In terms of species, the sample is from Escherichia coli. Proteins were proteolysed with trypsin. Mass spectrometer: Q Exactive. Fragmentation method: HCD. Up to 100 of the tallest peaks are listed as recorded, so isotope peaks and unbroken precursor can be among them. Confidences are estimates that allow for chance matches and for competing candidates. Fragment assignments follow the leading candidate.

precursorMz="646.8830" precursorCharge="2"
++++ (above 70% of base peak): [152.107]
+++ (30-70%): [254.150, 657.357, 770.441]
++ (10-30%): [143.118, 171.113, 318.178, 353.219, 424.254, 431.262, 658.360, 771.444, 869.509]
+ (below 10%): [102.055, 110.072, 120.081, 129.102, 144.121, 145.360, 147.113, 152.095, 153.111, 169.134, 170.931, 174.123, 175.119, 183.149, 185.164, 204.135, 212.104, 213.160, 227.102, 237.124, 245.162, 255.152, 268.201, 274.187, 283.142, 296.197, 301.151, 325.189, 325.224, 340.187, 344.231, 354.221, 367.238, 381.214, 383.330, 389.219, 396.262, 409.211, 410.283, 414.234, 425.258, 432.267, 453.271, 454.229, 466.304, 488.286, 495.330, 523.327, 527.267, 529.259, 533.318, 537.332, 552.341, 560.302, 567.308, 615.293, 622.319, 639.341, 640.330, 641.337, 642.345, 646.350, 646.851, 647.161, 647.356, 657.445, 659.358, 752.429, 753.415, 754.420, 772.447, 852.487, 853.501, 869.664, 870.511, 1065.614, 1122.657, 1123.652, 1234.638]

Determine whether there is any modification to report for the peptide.
Yes. The peptide carries the following: crotonylation on K4.

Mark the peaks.
657.357 = y6; 770.441 = y7; 254.150 = int. GK(+68.03); 869.509 = y8; 143.118 = a2; 353.219 = int. VGK(+68.03); 658.360 = y6 isotope; 424.254 = b4; 171.113 = b2; 318.178 = y3; 771.444 = y7 isotope; 431.262 = y4; 1122.657 = y10; 870.511 = y8 isotope; 640.330 = y6-NH3; 340.187 = int. LPE; 129.102 = y1-H2O; 204.135 = y2; 454.229 = int. PELN; 523.327 = b5; 227.102 = int. PE; 354.221 = int. VGK(+68.03) isotope; 268.201 = int. K(+68.03)V-CO; 639.341 = y6-H2O; 753.415 = y7-NH3; 1123.652 = y10 isotope; 296.197 = int. K(+68.03)V; 852.487 = y8-NH3; 414.234 = y4-NH3; 425.258 = b4 isotope; 752.429 = y7-H2O; 301.151 = y3-NH3; 466.304 = int. GK(+68.03)VL; 641.337 = y6-NH3 isotope; 255.152 = int. GK(+68.03) isotope; 453.271 = int. LPEL; 213.160 = int. VL; 659.358 = y6 2nd isotope; 495.330 = a5; 560.302 = y5; 533.318 = y9++; 754.420 = y7-NH3 isotope; 432.267 = y4 isotope; 144.121 = a2 isotope; 772.447 = y7 2nd isotope; 396.262 = a4; 367.238 = b7++; 147.113 = y1; 102.055 = imm E; 185.164 = int. VL-CO

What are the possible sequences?
AVGK(+68.03)VLPELNGK
ID confidence: very high

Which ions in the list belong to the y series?
y1, y2, y3, y4, y5, y6, y7, y8, y9 and y10.